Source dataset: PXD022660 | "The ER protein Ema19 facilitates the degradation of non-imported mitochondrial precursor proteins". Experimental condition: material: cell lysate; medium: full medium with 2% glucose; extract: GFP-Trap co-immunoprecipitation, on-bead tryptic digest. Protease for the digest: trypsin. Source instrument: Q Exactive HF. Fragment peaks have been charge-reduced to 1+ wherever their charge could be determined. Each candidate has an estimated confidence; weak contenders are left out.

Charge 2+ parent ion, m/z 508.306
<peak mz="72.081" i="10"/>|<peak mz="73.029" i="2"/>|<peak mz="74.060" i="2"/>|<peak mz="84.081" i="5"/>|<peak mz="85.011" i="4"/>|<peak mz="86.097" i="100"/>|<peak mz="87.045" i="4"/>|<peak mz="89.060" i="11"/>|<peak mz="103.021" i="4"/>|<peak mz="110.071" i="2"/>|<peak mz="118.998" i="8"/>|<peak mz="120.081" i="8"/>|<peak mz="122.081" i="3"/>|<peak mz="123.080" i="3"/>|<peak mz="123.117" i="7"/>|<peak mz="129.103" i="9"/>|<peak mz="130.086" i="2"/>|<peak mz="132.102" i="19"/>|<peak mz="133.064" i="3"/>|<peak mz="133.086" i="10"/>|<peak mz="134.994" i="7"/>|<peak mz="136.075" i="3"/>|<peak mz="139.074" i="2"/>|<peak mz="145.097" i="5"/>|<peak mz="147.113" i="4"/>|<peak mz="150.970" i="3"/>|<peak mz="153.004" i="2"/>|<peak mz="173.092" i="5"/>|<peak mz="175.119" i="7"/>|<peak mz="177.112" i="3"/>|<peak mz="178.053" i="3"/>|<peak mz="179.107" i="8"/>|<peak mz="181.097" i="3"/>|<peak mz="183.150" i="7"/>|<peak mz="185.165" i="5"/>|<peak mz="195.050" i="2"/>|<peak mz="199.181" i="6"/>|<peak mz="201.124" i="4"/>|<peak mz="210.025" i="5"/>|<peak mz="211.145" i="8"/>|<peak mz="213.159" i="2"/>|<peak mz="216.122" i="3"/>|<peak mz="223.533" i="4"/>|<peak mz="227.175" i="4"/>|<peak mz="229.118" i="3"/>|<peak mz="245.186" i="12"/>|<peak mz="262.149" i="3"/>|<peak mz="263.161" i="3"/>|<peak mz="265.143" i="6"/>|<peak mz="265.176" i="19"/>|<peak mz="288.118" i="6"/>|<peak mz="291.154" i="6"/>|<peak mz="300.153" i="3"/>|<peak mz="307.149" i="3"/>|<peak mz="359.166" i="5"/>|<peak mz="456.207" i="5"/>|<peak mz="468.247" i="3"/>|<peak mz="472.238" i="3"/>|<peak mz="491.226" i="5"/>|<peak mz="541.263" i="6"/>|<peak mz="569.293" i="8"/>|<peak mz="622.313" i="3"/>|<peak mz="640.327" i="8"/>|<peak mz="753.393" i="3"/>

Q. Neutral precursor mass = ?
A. 1014.597 Da, which is the difference m/z − 1.00728 multiplied by 2.

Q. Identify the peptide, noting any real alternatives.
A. TADLASVLLL (0.99)

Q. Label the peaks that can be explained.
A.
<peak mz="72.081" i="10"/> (V immonium)|<peak mz="73.029" i="2"/> (?)|<peak mz="74.060" i="2"/> (a_1)|<peak mz="84.081" i="5"/> (?)|<peak mz="85.011" i="4"/> (?)|<peak mz="86.097" i="100"/> (L/I immonium)|<peak mz="87.045" i="4"/> (?)|<peak mz="89.060" i="11"/> (?)|<peak mz="103.021" i="4"/> (?)|<peak mz="110.071" i="2"/> (?)|<peak mz="118.998" i="8"/> (?)|<peak mz="120.081" i="8"/> (?)|<peak mz="122.081" i="3"/> (?)|<peak mz="123.080" i="3"/> (?)|<peak mz="123.117" i="7"/> (?)|<peak mz="129.103" i="9"/> (?)|<peak mz="130.086" i="2"/> (?)|<peak mz="132.102" i="19"/> (y_1)|<peak mz="133.064" i="3"/> (?)|<peak mz="133.086" i="10"/> (?)|<peak mz="134.994" i="7"/> (?)|<peak mz="136.075" i="3"/> (?)|<peak mz="139.074" i="2"/> (?)|<peak mz="145.097" i="5"/> (a_2)|<peak mz="147.113" i="4"/> (?)|<peak mz="150.970" i="3"/> (?)|<peak mz="153.004" i="2"/> (?)|<peak mz="173.092" i="5"/> (b_2)|<peak mz="175.119" i="7"/> (?)|<peak mz="177.112" i="3"/> (?)|<peak mz="178.053" i="3"/> (?)|<peak mz="179.107" i="8"/> (?)|<peak mz="181.097" i="3"/> (?)|<peak mz="183.150" i="7"/> (?)|<peak mz="185.165" i="5"/> (internal VL-CO)|<peak mz="195.050" i="2"/> (?)|<peak mz="199.181" i="6"/> (?)|<peak mz="201.124" i="4"/> (internal DL-CO)|<peak mz="210.025" i="5"/> (?)|<peak mz="211.145" i="8"/> (?)|<peak mz="213.159" i="2"/> (internal VL)|<peak mz="216.122" i="3"/> (?)|<peak mz="223.533" i="4"/> (?)|<peak mz="227.175" i="4"/> (y_2-H2O)|<peak mz="229.118" i="3"/> (internal DL)|<peak mz="245.186" i="12"/> (y_2)|<peak mz="262.149" i="3"/> (?)|<peak mz="263.161" i="3"/> (?)|<peak mz="265.143" i="6"/> (?)|<peak mz="265.176" i="19"/> (?)|<peak mz="288.118" i="6"/> (b_3)|<peak mz="291.154" i="6"/> (?)|<peak mz="300.153" i="3"/> (internal ADL)|<peak mz="307.149" i="3"/> (?)|<peak mz="359.166" i="5"/> (?)|<peak mz="456.207" i="5"/> (?)|<peak mz="468.247" i="3"/> (?)|<peak mz="472.238" i="3"/> (b_5)|<peak mz="491.226" i="5"/> (?)|<peak mz="541.263" i="6"/> (b_6-H2O)|<peak mz="569.293" i="8"/> (?)|<peak mz="622.313" i="3"/> (?)|<peak mz="640.327" i="8"/> (b_7-H2O)|<peak mz="753.393" i="3"/> (?)

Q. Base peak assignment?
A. m/z 86.097: L/I immonium, the immonium ion of leucine or isoleucine.